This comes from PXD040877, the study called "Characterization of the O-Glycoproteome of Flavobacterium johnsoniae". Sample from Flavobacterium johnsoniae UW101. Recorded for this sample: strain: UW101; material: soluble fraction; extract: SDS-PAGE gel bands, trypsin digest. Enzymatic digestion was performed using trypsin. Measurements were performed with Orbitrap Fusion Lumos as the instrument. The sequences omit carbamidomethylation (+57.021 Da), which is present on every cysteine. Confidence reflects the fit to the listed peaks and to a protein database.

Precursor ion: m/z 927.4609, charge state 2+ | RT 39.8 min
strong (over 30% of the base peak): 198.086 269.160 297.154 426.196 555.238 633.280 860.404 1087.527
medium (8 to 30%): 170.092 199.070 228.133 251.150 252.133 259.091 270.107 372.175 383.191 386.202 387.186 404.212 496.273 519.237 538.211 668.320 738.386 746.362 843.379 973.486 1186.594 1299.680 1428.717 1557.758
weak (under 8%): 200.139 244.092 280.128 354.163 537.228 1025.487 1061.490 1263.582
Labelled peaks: 404.212 is y3 +QEK, 519.237 is y4 +D, 633.280 is y5 +N, 746.362 is y6 +L, 860.404 is y7 +N, 973.486 is y8 +I, 1087.527 is y9 +N, 1186.594 is y10 +V, 1299.680 is y11 +I, 1428.717 is y12 +E, 1557.758 is y13 +E, 198.086 is b2 +[Delta:H(2)C(2)]-NG, 297.154 is b3 +V, 426.196 is b4 +E, 555.238 is b5 +E, 668.320 is b6 +I, 386.202 is y3-H2O, 387.186 is y3-NH3, 843.379 is y7-NH3, 280.128 is b3-NH3, 537.228 is b5-H2O, 538.211 is b5-NH3, 170.092 is a2, 269.160 is a3, 200.139 is internal NI-CO, 228.133 is internal NI, 244.092 is internal DQ, 259.091 is internal EE, 354.163 is internal EEI-H2O, 372.175 is internal EEI
Possible identities: {"[Delta:H(2)C(2)]-NGVEEIVNINLNDQEK": "85%", "something else": "15%"}
Modifications: an acetaldehyde adduct on the N-terminus; Precursor mass error: -5.1 ppm; Backbone bonds with an ion: 12 of 15; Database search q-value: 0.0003; Source protein: Malate dehydrogenase (mdh, A5FHP3); Species: Flavobacterium johnsoniae; Residues the ladder does not order: N1-G2, Q14-K16